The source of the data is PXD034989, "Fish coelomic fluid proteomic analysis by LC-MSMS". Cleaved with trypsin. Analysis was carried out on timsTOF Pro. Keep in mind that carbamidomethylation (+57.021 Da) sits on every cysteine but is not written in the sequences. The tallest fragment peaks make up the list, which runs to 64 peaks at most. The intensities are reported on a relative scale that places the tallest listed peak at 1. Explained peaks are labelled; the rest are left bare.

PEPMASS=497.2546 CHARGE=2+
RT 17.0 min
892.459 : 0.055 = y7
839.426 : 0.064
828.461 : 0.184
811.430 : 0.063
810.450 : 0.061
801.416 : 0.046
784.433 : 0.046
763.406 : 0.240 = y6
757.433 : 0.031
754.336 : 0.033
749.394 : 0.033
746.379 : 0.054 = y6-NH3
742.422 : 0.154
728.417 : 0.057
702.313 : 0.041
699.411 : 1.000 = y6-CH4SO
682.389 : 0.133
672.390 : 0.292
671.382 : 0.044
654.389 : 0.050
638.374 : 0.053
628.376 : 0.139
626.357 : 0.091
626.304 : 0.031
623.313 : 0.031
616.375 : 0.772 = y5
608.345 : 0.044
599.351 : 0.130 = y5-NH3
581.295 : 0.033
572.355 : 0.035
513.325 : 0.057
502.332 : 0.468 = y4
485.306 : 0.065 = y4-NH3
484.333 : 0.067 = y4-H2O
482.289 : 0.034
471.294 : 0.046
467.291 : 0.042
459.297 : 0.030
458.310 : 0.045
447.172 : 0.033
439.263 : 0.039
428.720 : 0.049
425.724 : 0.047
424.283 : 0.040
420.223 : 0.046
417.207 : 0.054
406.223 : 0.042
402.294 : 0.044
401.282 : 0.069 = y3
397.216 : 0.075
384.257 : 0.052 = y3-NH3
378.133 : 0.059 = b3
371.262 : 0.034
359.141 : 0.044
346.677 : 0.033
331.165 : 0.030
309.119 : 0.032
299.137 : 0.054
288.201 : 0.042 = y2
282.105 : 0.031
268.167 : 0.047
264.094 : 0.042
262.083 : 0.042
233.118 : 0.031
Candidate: TEM[+15.9949]NTLLR [99%]
Molecular formula: C40H72N12O15S; Theoretical neutral mass: 992.4961 Da; Mass error: -1.4 ppm; Backbone bonds with an ion: 6 of 7